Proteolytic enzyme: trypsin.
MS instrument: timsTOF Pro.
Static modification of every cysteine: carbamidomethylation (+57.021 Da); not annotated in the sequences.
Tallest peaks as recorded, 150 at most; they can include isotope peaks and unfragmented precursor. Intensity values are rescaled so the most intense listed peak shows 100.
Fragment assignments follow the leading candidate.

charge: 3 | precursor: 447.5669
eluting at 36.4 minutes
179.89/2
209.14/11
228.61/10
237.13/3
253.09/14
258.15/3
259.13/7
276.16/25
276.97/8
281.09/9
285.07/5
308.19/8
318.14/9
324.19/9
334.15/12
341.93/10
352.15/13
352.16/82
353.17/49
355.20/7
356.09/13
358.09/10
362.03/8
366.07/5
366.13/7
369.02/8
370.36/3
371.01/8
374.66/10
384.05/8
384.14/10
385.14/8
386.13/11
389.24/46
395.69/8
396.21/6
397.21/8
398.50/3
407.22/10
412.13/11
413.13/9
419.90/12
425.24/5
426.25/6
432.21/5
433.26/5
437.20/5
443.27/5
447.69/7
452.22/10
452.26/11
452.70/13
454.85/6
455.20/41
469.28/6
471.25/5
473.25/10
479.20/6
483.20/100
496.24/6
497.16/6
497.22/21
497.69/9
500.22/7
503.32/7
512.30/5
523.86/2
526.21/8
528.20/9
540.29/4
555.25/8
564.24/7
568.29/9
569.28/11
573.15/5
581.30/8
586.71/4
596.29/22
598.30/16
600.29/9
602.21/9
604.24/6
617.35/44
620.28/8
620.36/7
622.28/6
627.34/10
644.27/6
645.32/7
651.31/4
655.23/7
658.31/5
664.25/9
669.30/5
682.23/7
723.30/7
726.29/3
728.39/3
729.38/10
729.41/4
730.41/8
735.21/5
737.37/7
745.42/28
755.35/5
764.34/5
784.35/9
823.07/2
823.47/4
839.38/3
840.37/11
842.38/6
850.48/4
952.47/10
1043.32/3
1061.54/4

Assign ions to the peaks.
276.16	y2 +EK
389.24	y3 +I
617.35	y5 +DL
745.42	y6 +Q
352.16	b3 +VHD
483.20	b4 +M
596.29	b5 +I
839.38	b7 +QD
952.47	b8 +L
258.15	y2-18
259.13	y2-17
728.39	y6-17
334.15	b3-18
209.14	a2
455.20	a4
568.29	a5
471.25	int(DLIE)
497.22	int(HDMI)

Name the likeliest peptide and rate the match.
* VHDMIQDLIEK - very strong, 99%